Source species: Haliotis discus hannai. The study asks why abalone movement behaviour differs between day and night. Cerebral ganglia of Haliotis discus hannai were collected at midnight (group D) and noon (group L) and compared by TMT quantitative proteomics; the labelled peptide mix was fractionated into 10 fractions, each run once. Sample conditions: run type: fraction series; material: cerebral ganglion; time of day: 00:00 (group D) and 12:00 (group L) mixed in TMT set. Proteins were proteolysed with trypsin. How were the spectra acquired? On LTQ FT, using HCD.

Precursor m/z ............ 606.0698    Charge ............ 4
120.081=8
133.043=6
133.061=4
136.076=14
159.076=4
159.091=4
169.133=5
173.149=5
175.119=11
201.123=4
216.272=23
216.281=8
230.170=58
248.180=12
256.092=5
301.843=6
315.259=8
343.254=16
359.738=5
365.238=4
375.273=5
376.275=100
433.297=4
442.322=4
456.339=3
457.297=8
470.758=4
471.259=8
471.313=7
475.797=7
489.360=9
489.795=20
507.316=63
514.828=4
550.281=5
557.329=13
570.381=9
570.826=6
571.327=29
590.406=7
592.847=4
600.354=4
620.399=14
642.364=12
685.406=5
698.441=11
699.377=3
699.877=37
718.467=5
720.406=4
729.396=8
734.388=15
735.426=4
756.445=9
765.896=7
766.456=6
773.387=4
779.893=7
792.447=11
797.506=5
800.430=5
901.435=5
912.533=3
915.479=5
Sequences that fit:
#1 (+229.16)-MK(+229.16)PYYAADC(+57.02)AGDLMK(+229.16), probability 99%
Modified residues: a TMT 6/10/11-plex tag on the N-terminus, a TMT 6/10/11-plex tag on K2, carbamidomethylation on C9 and a TMT 6/10/11-plex tag on K15 | Calculated monoisotopic mass: 2420.2511 Da | Intensity explained: 55% | Bond coverage: 11 of 14 | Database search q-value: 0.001 | From protein: Hemocyanin type 1 (A0A7R6RYX0) | Residues: 3147-3161 | Precursor neutral mass: 2420.250 Da | Order taken from the database: M1-K2, P3-Y4
Annotation:
ion	m/z
y1	376.275
y2	507.316
y3	620.399
y4	735.426
y5	792.447
b2	718.467
b2++	359.738
b4++	489.795
b5++	571.327
b7++	642.364
b8++	699.877
b9++	779.893
b12++	901.435
b3-H2O	797.506
imm C(cam)	133.043
imm Y	136.076
intact tag	230.170